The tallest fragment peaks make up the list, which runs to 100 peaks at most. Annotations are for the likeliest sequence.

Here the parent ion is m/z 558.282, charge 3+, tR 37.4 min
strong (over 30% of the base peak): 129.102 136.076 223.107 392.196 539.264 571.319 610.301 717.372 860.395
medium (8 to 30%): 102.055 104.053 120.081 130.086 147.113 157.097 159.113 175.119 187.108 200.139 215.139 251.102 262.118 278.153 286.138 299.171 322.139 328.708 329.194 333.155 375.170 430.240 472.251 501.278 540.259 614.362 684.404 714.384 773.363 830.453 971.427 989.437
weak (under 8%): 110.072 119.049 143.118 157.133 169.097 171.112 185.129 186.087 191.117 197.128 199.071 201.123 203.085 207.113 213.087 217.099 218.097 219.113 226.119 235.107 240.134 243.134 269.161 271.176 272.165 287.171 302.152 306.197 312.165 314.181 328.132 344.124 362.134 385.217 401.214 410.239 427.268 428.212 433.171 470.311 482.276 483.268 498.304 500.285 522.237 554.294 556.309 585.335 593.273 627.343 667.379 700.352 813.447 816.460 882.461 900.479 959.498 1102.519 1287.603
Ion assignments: 147.113 y_1, 278.153 y_2, 392.196 y_3, 539.264 y_4, 610.301 y_5, 773.363 y_6, 860.395 y_7, 989.437 y_8, 1102.519 y_9, 1287.603 y_11, 187.108 b_2, 500.285 b_5, 571.319 b_6, 684.404 b_7, 813.447 b_8, 900.479 b_9, 129.102 y_1-H2O, 130.086 y_1-NH3, 375.170 y_3-NH3, 522.237 y_4-NH3, 593.273 y_5-NH3, 971.427 y_8-H2O, 169.097 b_2-H2O, 240.134 b_3-H2O, 482.276 b_5-H2O, 554.294 b_6-NH3, 667.379 b_7-NH3, 882.461 b_9-H2O, 159.113 a_2, 157.133 int. AL-CO, 185.129 int. AL, 186.087 int. NA, 191.117 int. AF-CO, 200.139 int. AK, 207.113 int. YA-CO, 215.139 int. LE-CO, 219.113 int. AF, 223.107 int. SY-CO, 235.107 int. YA, 243.134 int. LE, 251.102 int. SY, 262.118 int. FN, 269.161 int. SAK-H2O, 287.171 int. SAK, 299.171 int. NAL, 314.181 int. AKN, 322.139 int. SYA, 333.155 int. AFN, 385.217 int. AKNA, 401.214 int. SAKN, 427.268 int. KNAL, 428.212 int. NALE, 102.055 immonium E, 104.053 immonium M, 120.081 immonium F, 136.076 immonium Y
Proposed peptides:
- VSAKNALESYAFNMK, confident, 99%
Share of listed intensity explained: 72% | Cleavages seen: 12 of 14 | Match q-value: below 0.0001 | Source protein: Heat shock 70 kDa protein 1A (HSPA1A, P0DMV8) | Taxon: Homo sapiens | Measured neutral mass: 1671.824 Da | Residues the ladder does not order: V1-S2, A3-K4

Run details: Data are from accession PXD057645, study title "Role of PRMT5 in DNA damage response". Sample: Homo sapiens. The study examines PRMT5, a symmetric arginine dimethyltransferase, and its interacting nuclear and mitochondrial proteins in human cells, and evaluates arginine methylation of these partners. Cleaved with trypsin. Acquired on Orbitrap Exploris 240 with HCD.